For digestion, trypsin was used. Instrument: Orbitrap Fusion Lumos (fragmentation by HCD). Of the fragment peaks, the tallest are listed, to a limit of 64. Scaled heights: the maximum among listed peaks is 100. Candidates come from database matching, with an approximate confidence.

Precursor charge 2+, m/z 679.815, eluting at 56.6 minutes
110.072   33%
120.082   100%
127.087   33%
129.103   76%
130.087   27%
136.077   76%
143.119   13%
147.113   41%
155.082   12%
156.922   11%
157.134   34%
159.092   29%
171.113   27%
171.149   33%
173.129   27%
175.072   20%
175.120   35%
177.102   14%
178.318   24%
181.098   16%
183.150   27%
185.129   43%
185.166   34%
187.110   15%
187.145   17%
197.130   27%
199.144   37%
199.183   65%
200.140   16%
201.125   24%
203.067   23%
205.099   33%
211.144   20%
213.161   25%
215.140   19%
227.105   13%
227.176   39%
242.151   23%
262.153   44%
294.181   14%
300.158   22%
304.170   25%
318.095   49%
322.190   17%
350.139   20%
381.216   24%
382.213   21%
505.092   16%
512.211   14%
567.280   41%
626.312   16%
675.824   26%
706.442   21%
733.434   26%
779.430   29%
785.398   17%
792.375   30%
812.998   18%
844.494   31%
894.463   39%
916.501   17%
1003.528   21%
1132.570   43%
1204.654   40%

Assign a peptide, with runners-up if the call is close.
SDDFDVIGEYAK (99%)

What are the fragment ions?
120.082 F immonium, 129.103 y1-H2O+, 136.077 Y immonium, 318.095 b3+, 567.280 y5+, 147.113 y1+, 894.463 y8+, 779.430 y7+, 130.087 y1-NH3+, 381.216 y3+, 201.125 y2-NH3+, 203.067 b2+, 300.158 IGE internal, 350.139 GEY internal, 175.072 a2+, 200.140 y2-H2O+

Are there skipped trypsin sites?
Count: 0.